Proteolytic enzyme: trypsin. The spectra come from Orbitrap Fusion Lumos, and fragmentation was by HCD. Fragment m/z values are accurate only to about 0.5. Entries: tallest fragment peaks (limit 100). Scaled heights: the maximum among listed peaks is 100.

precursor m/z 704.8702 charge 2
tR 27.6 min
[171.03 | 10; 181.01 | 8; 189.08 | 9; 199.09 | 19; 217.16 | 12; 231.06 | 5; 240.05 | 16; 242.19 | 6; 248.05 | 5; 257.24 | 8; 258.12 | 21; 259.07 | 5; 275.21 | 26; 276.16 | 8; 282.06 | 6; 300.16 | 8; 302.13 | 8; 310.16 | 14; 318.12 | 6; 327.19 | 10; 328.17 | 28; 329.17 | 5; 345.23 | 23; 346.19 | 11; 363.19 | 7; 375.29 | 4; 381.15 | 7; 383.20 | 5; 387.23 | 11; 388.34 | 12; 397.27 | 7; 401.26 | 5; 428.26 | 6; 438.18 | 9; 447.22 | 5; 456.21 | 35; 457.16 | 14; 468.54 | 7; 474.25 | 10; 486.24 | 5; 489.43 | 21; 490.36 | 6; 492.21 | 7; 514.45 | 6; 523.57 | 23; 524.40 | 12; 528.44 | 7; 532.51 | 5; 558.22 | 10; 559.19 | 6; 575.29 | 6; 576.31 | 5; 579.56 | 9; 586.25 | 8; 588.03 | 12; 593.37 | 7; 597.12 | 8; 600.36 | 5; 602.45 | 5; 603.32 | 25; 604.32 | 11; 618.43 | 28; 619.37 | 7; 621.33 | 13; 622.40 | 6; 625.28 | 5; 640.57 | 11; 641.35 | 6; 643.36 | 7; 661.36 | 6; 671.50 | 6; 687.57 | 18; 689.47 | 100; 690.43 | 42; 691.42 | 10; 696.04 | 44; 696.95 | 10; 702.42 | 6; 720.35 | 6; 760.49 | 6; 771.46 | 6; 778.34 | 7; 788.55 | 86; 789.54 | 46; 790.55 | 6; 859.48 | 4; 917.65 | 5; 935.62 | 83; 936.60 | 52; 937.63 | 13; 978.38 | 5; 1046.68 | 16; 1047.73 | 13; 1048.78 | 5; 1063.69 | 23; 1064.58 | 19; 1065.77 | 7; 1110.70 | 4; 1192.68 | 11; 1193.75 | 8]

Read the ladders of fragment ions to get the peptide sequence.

The precursor ion at m/z 704.8702 carries charge 2+, so its neutral mass is 1407.726 Da.

y ions in order from the C-terminus, measured from water plus a proton (19.018):
y2 275.21: +256.19 = maybe K/Q + K/Q
y3 388.34: +113.13 = L/I
y4 489.43: +101.09 = T
y5 618.43: +129.00 = E
y6 689.47: +71.04 = A
y7 788.55: +99.08 = V
y8 935.62: +147.07 = F
y9 1063.69: +128.07 = K/Q
y10 1192.68: +128.99 = E
Last y -> MH+ (whole peptide): 216.05 = possibly C + L/I, or D + T, or E + S (order not shown)

From a start of one proton (1.007), the b ions read from the N-terminal end:
b2 217.16: +216.15 = possibly C + L/I, or D + T, or E + S (order not shown)
b3 346.19: +129.03 = E
b4 474.25: +128.06 = K/Q
b5 621.33: +147.08 = F
b6 720.35: +99.02 = V

Result: [216.15 Da]E(K/Q)FVAETL[256.19 Da], incomplete where a mass is shown. Read L as L or I.

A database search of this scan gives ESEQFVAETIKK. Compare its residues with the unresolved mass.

- ES: calculated 216.075, observed 216.15
- KK: calculated 256.190, observed 256.19
Calculated mass 1407.725 Da; observed 1407.726 Da.

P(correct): 0.99
What each peak is:
* 189.08 = a2
* 199.09 = b2-H2O
* 217.16 = b2
* 257.24 = y2-H2O
* 275.21 = y2
* 318.12 = a3
* 328.17 = b3-H2O
* 345.23 = y6++
* 346.19 = b3
* 388.34 = y3
* 456.21 = b4-H2O
* 474.25 = b4
* 489.43 = y4
* 490.36 = y4 isotope
* 532.51 = y9++
* 593.37 = a5
* 597.12 = y10++
* 600.36 = y5-H2O
* 603.32 = b5-H2O
* 618.43 = y5
* 619.37 = y5 isotope
* 621.33 = b5
* 622.40 = b5 isotope
* 640.57 = y11++
* 671.50 = y6-H2O
* 689.47 = y6
* 690.43 = y6 isotope
* 696.04 = precursor-H2O++
* 702.42 = b6-H2O
* 720.35 = b6
* 771.46 = y7-NH3
* 788.55 = y7
* 789.54 = y7 isotope
* 917.65 = y8-H2O
* 935.62 = y8
* 936.60 = y8 isotope
* 1046.68 = y9-NH3
* 1047.73 = y9-NH3 isotope
* 1063.69 = y9
* 1064.58 = y9 isotope
* 1192.68 = y10
* 1193.75 = y10 isotope